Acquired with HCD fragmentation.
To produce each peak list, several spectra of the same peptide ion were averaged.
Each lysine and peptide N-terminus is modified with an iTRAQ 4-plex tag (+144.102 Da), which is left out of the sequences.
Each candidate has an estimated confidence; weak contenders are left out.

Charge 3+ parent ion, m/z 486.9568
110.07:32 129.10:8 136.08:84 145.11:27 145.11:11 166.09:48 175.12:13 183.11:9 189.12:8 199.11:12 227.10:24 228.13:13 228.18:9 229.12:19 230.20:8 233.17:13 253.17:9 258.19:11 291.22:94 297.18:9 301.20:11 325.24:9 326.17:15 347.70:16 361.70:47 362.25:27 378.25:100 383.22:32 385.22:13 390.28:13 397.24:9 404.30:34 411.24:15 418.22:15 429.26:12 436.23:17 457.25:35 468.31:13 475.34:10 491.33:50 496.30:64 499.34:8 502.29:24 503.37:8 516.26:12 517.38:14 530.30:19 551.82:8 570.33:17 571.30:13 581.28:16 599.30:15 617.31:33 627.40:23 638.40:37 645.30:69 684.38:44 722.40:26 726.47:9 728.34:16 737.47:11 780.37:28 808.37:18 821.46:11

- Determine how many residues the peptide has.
  Residue count: 10.

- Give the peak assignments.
  110.07: Imm-H, 145.11: tag ion, 291.22: y1, 297.18: b4²⁺, 326.17: internal-PEV, 361.70: b5²⁺, 378.25: y2, 383.22: b2, 411.24: b6²⁺, 468.31: a3, 491.33: y3, 496.30: b3, 638.40: y4, 722.40: b5, 737.47: y5, 821.46: b6

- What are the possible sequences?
  THLPEVFLSK 0.99

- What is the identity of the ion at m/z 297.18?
  The ion b4²⁺ accounts for m/z 297.18: the first 4 residues (THLP), charge 2+.

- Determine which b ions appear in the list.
  b2, b3, b4, b5 and b6.